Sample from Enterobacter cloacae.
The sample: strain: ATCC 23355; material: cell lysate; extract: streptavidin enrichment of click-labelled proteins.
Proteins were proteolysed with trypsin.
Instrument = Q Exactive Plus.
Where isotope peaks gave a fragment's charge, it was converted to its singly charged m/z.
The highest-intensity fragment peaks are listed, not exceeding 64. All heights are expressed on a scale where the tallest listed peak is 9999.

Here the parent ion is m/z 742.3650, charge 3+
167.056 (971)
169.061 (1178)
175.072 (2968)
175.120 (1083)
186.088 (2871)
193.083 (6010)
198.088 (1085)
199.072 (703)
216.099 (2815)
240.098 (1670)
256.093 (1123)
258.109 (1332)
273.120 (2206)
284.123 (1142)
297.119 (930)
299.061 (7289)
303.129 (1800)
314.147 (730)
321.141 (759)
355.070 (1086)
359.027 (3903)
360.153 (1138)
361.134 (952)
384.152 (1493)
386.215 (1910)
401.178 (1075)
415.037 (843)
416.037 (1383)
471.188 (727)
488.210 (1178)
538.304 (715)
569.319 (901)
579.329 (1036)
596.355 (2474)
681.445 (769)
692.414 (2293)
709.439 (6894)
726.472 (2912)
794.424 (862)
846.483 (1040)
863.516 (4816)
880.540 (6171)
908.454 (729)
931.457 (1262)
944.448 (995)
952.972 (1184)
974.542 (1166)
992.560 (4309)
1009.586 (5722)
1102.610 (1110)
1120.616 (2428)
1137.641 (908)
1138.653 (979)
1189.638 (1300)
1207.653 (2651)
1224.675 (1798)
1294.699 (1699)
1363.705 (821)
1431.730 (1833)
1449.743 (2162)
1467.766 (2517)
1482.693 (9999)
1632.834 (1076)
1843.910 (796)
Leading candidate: QTRPILK(carb)EQSSSSFSQGQSS
Assignment confidence: high, 90%
PTMs: carbamylation on K7
Mass error: +0.5 ppm
Matched intensity: 61%
Bond coverage: 10 of 19
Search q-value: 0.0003
Protein: Keratin, type I cytoskeletal 16 (KRT16, P08779)
Organism: Homo sapiens
Measured neutral mass: 2224.073 Da
Residues the ladder does not order: Q1-R3, P4-I5, S11-F14, S15-G17
What each peak is: 193.083 -> y2, 321.141 -> y3, 386.215 -> b3, 596.355 -> b5, 709.439 -> b6, 880.540 -> b7, 1009.586 -> b8, 1137.641 -> b9, 569.319 -> b9^2+, 1224.675 -> b10, 1632.834 -> b14, 952.972 -> b17^2+, 175.072 -> y2-18, 303.129 -> y3-18, 360.153 -> y4-18, 361.134 -> y4-17, 488.210 -> y5-18, 579.329 -> b5-17, 692.414 -> b6-17, 863.516 -> b7-17, 992.560 -> b8-17, 1120.616 -> b9-17, 1207.653 -> b10-17, 1294.699 -> b11-17, 1467.766 -> b13-18, 681.445 -> a6, 186.088 -> int(QG), 198.088 -> int(QS-18), 216.099 -> int(QS), 240.098 -> int(EQ-18), 258.109 -> int(EQ), 273.120 -> int(SQG), 314.147 -> int(QGQ), 401.178 -> int(SQGQ), 1138.653 -> b9 isotope